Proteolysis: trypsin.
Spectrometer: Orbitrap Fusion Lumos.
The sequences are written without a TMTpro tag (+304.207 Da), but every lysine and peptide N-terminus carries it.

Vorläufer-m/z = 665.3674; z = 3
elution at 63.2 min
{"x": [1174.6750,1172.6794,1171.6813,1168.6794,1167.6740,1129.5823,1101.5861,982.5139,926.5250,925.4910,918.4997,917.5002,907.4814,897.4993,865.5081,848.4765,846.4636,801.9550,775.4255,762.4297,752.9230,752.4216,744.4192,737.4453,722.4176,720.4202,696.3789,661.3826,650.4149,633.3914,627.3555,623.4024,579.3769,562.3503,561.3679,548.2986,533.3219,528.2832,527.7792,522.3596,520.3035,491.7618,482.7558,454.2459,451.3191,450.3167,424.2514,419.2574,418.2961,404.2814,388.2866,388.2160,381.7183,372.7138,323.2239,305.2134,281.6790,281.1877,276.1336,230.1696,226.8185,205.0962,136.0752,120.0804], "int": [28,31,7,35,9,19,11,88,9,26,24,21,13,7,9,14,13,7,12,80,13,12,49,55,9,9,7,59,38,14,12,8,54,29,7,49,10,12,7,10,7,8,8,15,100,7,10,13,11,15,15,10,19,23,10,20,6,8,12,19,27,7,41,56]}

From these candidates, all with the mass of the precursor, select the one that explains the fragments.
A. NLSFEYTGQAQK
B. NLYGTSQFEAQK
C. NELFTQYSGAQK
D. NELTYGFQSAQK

D, which is NELTYGFQSAQK. b and y ions that find a matching peak: 4 for A, 6 for B, 6 for C and 12 for D.

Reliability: secure
Matched peaks: immonium F 120.0804 | immonium Y 136.0752 | int GF 205.0962 | int FQ 276.1336 | y2-NH3^2 281.6790 | whole tag 305.2134 | b1 419.2574 | y5-H2O^2 424.2514 | y1 451.3191 | a2 520.3035 | b2 548.2986 | y2-H2O 561.3679 | y2-NH3 562.3503 | y2 579.3769 | a3 633.3914 | y3 650.4149 | b3 661.3826 | y4-NH3 720.4202 | y4 737.4453 | b4-H2O 744.4192 | b4 762.4297 | y5-NH3 848.4765 | y5 865.5081 | a5 897.4993 | b5-H2O 907.4814 | b5 925.4910 | b6 982.5139 | a7 1101.5861 | b7 1129.5823